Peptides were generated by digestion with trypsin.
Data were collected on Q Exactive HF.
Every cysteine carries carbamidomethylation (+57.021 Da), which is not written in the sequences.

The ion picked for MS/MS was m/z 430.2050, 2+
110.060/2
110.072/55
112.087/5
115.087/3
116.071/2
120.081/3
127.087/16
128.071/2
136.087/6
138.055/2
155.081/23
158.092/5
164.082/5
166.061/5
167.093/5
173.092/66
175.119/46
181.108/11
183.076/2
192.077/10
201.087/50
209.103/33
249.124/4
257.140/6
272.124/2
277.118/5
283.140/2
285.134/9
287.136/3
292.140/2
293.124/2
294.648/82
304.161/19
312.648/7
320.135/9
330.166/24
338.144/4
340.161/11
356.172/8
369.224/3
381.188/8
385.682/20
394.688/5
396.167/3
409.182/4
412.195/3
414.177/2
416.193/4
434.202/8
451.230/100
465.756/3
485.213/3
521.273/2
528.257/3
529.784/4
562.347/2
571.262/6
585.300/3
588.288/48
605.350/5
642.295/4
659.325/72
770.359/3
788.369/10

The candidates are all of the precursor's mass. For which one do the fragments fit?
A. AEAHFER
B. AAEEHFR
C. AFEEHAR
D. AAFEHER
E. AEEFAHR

A, AEAHFER. Matched b and y ions per candidate: 12 for A, 6 for B, 3 for C, 4 for D and 6 for E.

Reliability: confident, 99%
Peak annotations: {"y3": 451.23, "y4++": 294.65, "y5": 659.33, "a2": 173.09, "imm(H)": 110.07, "b2": 201.09, "y4": 588.29, "y1": 175.12, "internal-AH": 209.10, "y5++": 330.17, "y6-H2O++": 385.68, "y2": 304.16, "internal-AH-CO": 181.11, "y6": 788.37, "internal-HF": 285.13, "internal-EAH-H2O": 320.14, "internal-AHF": 356.17, "y3-NH3": 434.20, "a4": 381.19, "internal-HF-CO": 257.14, "y4-NH3": 571.26, "y1-NH3": 158.09, "internal-FE": 277.12, "imm(R-NH3)": 112.09, "y6++": 394.69, "internal-EAH": 338.14, "y5-NH3": 642.30, "b4": 409.18, "internal-FE-CO": 249.12, "internal-HFE-H2O": 396.17, "internal-EAHF": 485.21, "imm(F)": 120.08, "y6-H2O": 770.36, "y2-NH3": 287.14, "internal-HFE": 414.18, "b2-H2O": 183.08, "b3": 272.12}